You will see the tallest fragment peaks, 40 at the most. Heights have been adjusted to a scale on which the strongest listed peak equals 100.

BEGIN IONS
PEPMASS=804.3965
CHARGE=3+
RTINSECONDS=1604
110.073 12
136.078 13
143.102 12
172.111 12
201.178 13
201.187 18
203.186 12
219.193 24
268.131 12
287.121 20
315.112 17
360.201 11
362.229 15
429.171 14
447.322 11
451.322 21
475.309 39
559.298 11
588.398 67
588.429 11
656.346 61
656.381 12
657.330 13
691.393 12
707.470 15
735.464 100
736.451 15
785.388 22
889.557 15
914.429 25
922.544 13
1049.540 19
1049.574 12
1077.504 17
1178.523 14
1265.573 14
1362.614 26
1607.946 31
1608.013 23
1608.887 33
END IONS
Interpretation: [+304.2054]-GLIFPGC[+57.0215]PSTYEEPAQQGR
Probability correct: 99%
Intensity explained: 59% | Bond coverage: 14 of 18 | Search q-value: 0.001 | Cleavage: one end was not made by the enzyme | Residues the ladder does not order: P5-G6, A15-Q16, Q17-R19
Peak labels: 735.464 = b4 | 588.398 = b3 | 656.346 = y6 | 475.309 = b2 | 1362.614 = y12 | 914.429 = y8 | 785.388 = y7 | 1077.504 = y9 | 315.112 = int. PGC[+57.0215] | 889.557 = b6 | 362.229 = b1 | 707.470 = a4 | 1178.523 = y10 | 1265.573 = y11 | 136.078 = Y immonium | 1049.574 = b7 | 360.201 = y3 | 447.322 = a2 | 559.298 = y5

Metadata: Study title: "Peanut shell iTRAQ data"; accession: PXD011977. The biological source of the sample is Arachis hypogaea. Conditions of this sample: run type: fraction series; material: shell; extract: high-pH reversed-phase peptide fraction; itraq channels: mixed treatment conditions. The enzyme used for digestion was trypsin. The measurements were made on TripleTOF 5600.